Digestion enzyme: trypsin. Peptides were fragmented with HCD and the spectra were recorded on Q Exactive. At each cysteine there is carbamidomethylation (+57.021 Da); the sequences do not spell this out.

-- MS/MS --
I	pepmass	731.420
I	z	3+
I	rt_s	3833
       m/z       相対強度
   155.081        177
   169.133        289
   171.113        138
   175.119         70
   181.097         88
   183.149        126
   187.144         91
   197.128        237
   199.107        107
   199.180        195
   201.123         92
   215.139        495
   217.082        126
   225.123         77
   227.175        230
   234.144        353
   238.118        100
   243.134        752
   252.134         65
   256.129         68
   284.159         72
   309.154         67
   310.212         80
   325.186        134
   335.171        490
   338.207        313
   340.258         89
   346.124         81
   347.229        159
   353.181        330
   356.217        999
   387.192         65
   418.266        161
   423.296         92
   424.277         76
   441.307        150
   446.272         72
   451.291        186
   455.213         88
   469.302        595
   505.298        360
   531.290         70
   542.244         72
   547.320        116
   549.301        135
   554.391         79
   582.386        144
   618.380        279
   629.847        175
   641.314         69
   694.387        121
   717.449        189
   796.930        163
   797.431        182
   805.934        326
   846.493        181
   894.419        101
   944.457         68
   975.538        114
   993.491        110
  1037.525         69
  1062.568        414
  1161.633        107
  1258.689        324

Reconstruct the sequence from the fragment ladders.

In neutral form, the 3+ precursor at m/z 731.420 has a mass of 2191.238 Da.

From a start of water plus a proton (19.018), the y ions read from the C-terminal end:
y2 234.144: +215.126 = possibly K + S (order not shown)
y3 347.229: +113.085 = L/I
y4 418.266: +71.037 = A
y5 505.298: +87.032 = S
y6 618.380: +113.082 = L/I
y7 717.449: +99.069 = V
y8 846.493: +129.044 = E
y9 975.538: +129.045 = E
y10 1062.568: +87.030 = S
y11 1161.633: +99.065 = V
y12 1258.689: +97.056 = P
Difference between MH+ and the last y ion: 933.56 = a gap (residues unknown)

b ladder (N-terminus first), start = proton (1.007):
b2 243.134: +242.127 = possibly E + L/I, or K + N (order not shown)
b3 356.217: +113.083 = L/I
b4 469.302: +113.085 = L/I
b5 582.386: +113.084 = L/I

From b 582.386, y 1258.689 and the neutral mass: 352.18 = a gap (residues unknown)

From these steps alone: (242.127 Da)LLL(352.18 Da)PVSEEVLSAL(215.126 Da). Read L as L or I.

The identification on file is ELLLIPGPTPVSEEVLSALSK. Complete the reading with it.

242.127: EL, 242.127 by calculation
352.18: PGPT, 352.175 by calculation
215.126: SK, 215.127 by calculation
The peptide's calculated mass is 2191.235 Da.

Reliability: 0.99
Fragment ions: int PG at 155.081, int PV-CO at 169.133, int PT-CO at 171.113, int PT-H2O at 181.097, int PV at 197.128, int PT at 199.107, int LL-CO at 199.180, y4-NH3++ at 201.123, a2 at 215.139, int SE at 217.082, b2-H2O at 225.123, int LL at 227.175, y2 at 234.144, int GPT-H2O at 238.118, b2 at 243.134, int PGP at 252.134, int GPT at 256.129, int PVS at 284.159, b3-H2O at 338.207, int LLL at 340.258, int SEE at 346.124, y3 at 347.229, int PGPT at 353.181, b3 at 356.217, y4 at 418.266, a4 at 441.307, b4-H2O at 451.291, b4 at 469.302, y5 at 505.298, int PVSEE at 542.244, int PGPTPV at 549.301, a5 at 554.391, b5 at 582.386, y6 at 618.380, y12++ at 629.847, int PVSEEV at 641.314, y7 at 717.449, y16-H2O++ at 796.930, y16-H2O++ isotope at 797.431, y16++ at 805.934, y8 at 846.493, y9 at 975.538, y10 at 1062.568, y11 at 1161.633, y12 at 1258.689